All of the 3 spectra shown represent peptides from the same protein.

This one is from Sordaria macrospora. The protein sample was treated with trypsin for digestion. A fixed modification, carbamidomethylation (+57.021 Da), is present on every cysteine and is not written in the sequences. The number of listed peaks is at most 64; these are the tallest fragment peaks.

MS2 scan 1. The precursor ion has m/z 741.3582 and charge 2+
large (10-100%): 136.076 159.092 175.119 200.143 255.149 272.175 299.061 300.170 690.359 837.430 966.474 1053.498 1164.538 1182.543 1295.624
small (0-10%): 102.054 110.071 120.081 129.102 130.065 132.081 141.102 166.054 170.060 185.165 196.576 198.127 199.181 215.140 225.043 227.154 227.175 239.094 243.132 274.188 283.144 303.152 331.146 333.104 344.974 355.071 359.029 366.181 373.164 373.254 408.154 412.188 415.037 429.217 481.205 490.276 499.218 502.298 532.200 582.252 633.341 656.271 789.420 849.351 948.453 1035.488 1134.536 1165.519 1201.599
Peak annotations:
| m/z | ion |
|---|---|
| 102.054 | immonium E |
| 120.081 | immonium F |
| 159.092 | immonium W |
| 175.119 | y1 |
| 215.140 | int. LE-CO |
| 243.132 | int. LE |
| 272.175 | a2 |
| 274.188 | y2 |
| 300.170 | b2 |
| 373.254 | y3 |
| 429.217 | b3 |
| 502.298 | y4 |
| 633.341 | y5 |
| 690.359 | y6 |
| 837.430 | y7 |
| 948.453 | y8-H2O |
| 966.474 | y8 |
| 1035.488 | y9-H2O |
| 1053.498 | y9 |
| 1164.538 | y10-H2O |
| 1165.519 | y10-NH3 |
| 1182.543 | y10 |
| 1295.624 | y11 |
Best hit: WLESEFGMEVVR
Certainty: firm

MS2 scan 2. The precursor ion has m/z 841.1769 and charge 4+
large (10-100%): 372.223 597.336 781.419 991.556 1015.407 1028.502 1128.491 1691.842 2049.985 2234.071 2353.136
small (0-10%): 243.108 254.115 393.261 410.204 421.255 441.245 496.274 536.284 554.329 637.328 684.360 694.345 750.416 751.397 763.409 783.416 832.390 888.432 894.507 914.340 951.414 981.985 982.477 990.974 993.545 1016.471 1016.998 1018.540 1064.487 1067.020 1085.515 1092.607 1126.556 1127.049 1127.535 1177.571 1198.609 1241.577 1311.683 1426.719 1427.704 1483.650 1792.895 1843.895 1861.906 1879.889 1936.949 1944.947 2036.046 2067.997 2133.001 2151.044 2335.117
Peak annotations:
| m/z | ion |
|---|---|
| 372.223 | y3 |
| 393.261 | a4 |
| 410.204 | int. PSPQ |
| 421.255 | b4 |
| 496.274 | y9^2 |
| 536.284 | b5 |
| 597.336 | y5 |
| 637.328 | b6 |
| 684.360 | y6 |
| 750.416 | b7 |
| 763.409 | y7-H2O |
| 781.419 | y7 |
| 894.507 | y8 |
| 981.985 | b19-H2O^2 |
| 990.974 | b19^2 |
| 991.556 | y9 |
| 1016.998 | y20-H2O^2 |
| 1028.502 | b9 |
| 1085.515 | b10 |
| 1092.607 | y10 |
| 1126.556 | b22-H2O^2 |
| 1127.049 | b22-H2O^2+i |
| 1198.609 | b11 |
| 1311.683 | b12 |
| 1426.719 | b13 |
| 1691.842 | b16 |
| 1792.895 | b17 |
| 1861.906 | b18-H2O |
| 1879.889 | b18 |
| 2049.985 | b20-H2O |
| 2067.997 | b20 |
| 2151.044 | b21-H2O |
| 2353.136 | b23-H2O |
Best hit: IIGHDTIYDGLLDHGATSTSTTTPIPSPQPQK
Certainty: firm

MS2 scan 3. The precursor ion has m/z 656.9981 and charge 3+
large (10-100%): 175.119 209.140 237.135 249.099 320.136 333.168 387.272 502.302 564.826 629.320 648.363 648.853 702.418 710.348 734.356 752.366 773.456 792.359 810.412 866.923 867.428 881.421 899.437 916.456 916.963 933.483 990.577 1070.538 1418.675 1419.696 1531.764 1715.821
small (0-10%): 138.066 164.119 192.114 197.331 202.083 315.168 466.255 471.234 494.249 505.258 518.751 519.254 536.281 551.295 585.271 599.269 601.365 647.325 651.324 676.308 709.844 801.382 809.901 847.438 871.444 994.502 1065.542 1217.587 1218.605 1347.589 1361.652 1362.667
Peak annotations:
| m/z | ion |
|---|---|
| 175.119 | y1 |
| 202.083 | int. NS |
| 209.140 | a2 |
| 237.135 | b2 |
| 315.168 | int. NSL |
| 333.168 | b7^2 |
| 387.272 | y3 |
| 502.302 | y4 |
| 518.751 | b10^2 |
| 551.295 | b5 |
| 601.365 | y5 |
| 647.325 | b7-H2O |
| 651.324 | precursor-NH3^3 |
| 676.308 | b13-NH3^2 |
| 702.418 | y6 |
| 709.844 | y13^2 |
| 734.356 | b14^2 |
| 752.366 | b8 |
| 773.456 | y7 |
| 801.382 | y15-NH3^2 |
| 809.901 | y15^2 |
| 866.923 | y16^2 |
| 871.444 | a9 |
| 881.421 | b9-H2O |
| 899.437 | b9 |
| 916.456 | y17^2 |
| 916.963 | y17^2+i |
| 933.483 | y8 |
| 1070.538 | y9 |
| 1217.587 | y10 |
| 1361.652 | y12 |
| 1362.667 | y12+i |
| 1418.675 | y13 |
| 1531.764 | y14 |
| 1715.821 | y16-NH3 |
Best hit: HVNSLGGSFHCATVDLVR
Certainty: firm

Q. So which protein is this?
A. Glycine amidinotransferase, mitochondrial (SMACR_06919, A0A8S8ZS72).

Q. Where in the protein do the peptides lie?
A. IIGHDTIYDGLLDHGATSTSTTTPIPSPQPQK (201-232), WLESEFGMEVVR (410-421), HVNSLGGSFHCATVDLVR (426-443).

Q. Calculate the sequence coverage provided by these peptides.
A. 14% of the protein: 62 of 446 residues.